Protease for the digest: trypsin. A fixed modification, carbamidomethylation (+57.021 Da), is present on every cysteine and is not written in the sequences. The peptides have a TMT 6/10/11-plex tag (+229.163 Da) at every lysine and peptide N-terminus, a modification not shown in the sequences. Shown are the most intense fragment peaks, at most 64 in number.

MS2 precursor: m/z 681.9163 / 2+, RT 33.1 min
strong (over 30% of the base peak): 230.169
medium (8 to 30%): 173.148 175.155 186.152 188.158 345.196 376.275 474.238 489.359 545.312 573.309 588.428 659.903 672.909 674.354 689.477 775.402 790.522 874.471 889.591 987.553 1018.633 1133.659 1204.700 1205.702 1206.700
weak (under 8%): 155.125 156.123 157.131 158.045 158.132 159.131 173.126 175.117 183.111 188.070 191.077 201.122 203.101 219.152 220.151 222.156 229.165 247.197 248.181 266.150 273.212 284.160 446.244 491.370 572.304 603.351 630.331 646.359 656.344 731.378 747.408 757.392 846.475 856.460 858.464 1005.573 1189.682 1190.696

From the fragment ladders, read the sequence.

With m/z 681.9163 and charge 2+, the precursor has a neutral mass of 1361.818 Da.

y series read C-terminus first; origin at water plus a proton (19.018):
y1 376.275: +357.257 = K(+229.16)
y2 489.359: +113.084 = L/I
y3 588.428: +99.069 = V
y4 689.477: +101.049 = T
y5 790.522: +101.045 = T
y6 889.591: +99.069 = V
y7 1018.633: +129.042 = E
Taking the last y ion from MH+ leaves 344.19 = D with the terminal +229.16

b ions, from the N-terminus, starting at a proton (1.007):
b1 345.196: +344.189 = D with the terminal +229.16
b2 474.238: +129.042 = E
b3 573.309: +99.071 = V
b4 674.354: +101.045 = T
b5 775.402: +101.048 = T
b6 874.471: +99.069 = V
b7 987.553: +113.082 = L/I
MH+ minus water minus the last b ion: 357.26 = K(+229.16)

The sequence assigned to this spectrum is DEVTTVLK, and its computed mass is 1361.817 Da. The masses do not tell L from I, so that choice is not read from the ladders.

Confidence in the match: almost certain, 99%
Assigned peaks: 376.275 y1, 489.359 y2, 588.428 y3, 689.477 y4, 790.522 y5, 889.591 y6, 1018.633 y7, 345.196 b1, 474.238 b2, 573.309 b3, 674.354 b4, 775.402 b5, 874.471 b6, 987.553 b7, 656.344 b4-H2O, 757.392 b5-H2O, 856.460 b6-H2O, 446.244 a2, 545.312 a3, 646.359 a4, 747.408 a5, 846.475 a6, 672.909 precursor-H2O²⁺, 173.126 internal VT-CO, 183.111 internal VT-H2O, 201.122 internal VT, 203.101 internal TT, 230.169 intact tag